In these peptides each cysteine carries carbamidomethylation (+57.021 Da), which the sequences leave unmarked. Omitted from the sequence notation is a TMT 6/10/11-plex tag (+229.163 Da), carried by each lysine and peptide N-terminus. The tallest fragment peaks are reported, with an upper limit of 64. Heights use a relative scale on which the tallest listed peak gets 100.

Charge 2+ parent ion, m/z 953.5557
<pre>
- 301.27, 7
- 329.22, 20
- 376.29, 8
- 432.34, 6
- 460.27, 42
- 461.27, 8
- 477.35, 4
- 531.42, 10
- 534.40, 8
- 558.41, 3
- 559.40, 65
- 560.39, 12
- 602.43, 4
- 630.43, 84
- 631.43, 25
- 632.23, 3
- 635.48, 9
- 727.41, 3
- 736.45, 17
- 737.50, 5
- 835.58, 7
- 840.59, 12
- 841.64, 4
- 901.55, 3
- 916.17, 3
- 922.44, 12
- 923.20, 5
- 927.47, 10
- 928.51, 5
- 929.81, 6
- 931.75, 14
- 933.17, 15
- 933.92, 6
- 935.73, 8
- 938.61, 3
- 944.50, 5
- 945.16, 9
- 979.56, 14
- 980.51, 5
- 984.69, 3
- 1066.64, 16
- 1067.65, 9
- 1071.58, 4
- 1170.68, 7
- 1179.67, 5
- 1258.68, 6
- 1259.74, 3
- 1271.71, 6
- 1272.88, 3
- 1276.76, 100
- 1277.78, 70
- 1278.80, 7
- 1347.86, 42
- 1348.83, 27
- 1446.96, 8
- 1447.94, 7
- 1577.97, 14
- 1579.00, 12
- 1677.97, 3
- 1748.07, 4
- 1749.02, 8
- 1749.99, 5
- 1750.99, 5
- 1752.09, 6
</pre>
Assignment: VMVAPISGSVTTGTK [99%]
Elemental formula: C78[13C]8H150N18[15N]2O25S; Calculated mass: 1905.1011 Da; Share of listed intensity explained: 86%; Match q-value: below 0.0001; Protein: Nucleosome-remodeling factor subunit BPTF (BPTF, Q12830); Protein positions: 2075-2089; Measured neutral mass: 1905.097 Da
Peak labels: {"y1+": 376.29, "y2+": 477.35, "y3+": 534.40, "y4+": 635.48, "y5+": 736.45, "y6+": 835.58, "y7+": 922.44, "y8+": 979.56, "y9+": 1066.64, "y10+": 1179.67, "y11+": 1276.76, "y12+": 1347.86, "y13+": 1446.96, "y14+": 1577.97, "b1+": 329.22, "b2+": 460.27, "b3+": 559.40, "b4+": 630.43, "b5+": 727.41, "b6+": 840.59, "b7+": 927.47, "b8+": 984.69, "b9+": 1071.58, "b10+": 1170.68, "b11+": 1271.71, "y11-H2O+": 1258.68, "a1+": 301.27, "a2+": 432.34, "a3+": 531.42, "a4+": 602.43, "parent-H2O++": 944.50, "b2+ isotope": 461.27, "b3+ isotope": 560.39, "b4+ isotope": 631.43, "y5+ isotope": 737.50, "b6+ isotope": 841.64, "b7+ isotope": 928.51, "y8+ isotope": 980.51, "y9+ isotope": 1067.65, "b11+ isotope": 1272.88, "y11+ isotope": 1277.78, "y12+ isotope": 1348.83, "y13+ isotope": 1447.94, "y14+ isotope": 1579.00}

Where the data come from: The origin of the sample is Homo sapiens. Digestion of the proteins employed trypsin. Fragmentation was carried out by CID, with Orbitrap Fusion as the instrument. Fragment tolerance: 0.5 m/z.